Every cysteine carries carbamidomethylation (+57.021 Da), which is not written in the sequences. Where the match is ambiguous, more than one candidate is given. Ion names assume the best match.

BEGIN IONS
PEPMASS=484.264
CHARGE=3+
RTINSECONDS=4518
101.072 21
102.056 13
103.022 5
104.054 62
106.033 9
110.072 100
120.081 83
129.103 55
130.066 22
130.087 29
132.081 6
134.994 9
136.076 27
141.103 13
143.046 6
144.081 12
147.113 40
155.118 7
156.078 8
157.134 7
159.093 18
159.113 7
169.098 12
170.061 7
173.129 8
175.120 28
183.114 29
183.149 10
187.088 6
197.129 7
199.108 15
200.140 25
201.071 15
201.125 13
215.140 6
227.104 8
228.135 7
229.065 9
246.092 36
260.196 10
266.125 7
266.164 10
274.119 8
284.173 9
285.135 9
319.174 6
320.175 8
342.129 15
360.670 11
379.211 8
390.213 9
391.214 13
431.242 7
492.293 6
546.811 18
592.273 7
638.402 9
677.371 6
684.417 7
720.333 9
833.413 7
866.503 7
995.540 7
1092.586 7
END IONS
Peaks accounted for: y(1) 147.113 | y(2) 260.196 | y(5) 638.402 | y(7) 866.503 | y(8) 995.540 | y(9) 1092.586 | y(9)++ 546.811 | b(2) 246.092 | y(1)-H2O 129.103 | y(1)-NH3 130.087 | b(2)-NH3 229.065 | int(PED) 342.129 | int(IHQ) 379.211 | int(IHQI) 492.293 | int(PEDIH) 592.273 | int(PEDIHQ) 720.333 | Imm-Q 101.072 | Imm-E 102.056 | Imm-M 104.054 | Imm-H 110.072
ID: MNLPEDIHQILK
Match confidence: confident, 99%
Theoretical neutral mass: 1449.7650 Da
Matched intensity: 46%
Bonds covered: 7 of 11
Protein match: Glutamate dehydrogenase (gdh, Q1PVP6)
Residues: 25-36
Protein's organism: Kuenenia stuttgartiensis
Precursor neutral mass: 1449.770 Da
Stretches of unproven order: M1-N2, D6-I7, H8-I10

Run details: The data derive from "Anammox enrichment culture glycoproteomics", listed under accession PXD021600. Species in the dataset: Candidatus Kuenenia stuttgartensis and Candidatus Brocadia sapporoensis. Recorded for this sample: material: enrichment culture biomass. The digesting enzyme was trypsin. Peptides were fragmented with HCD and the spectra were recorded on Q Exactive.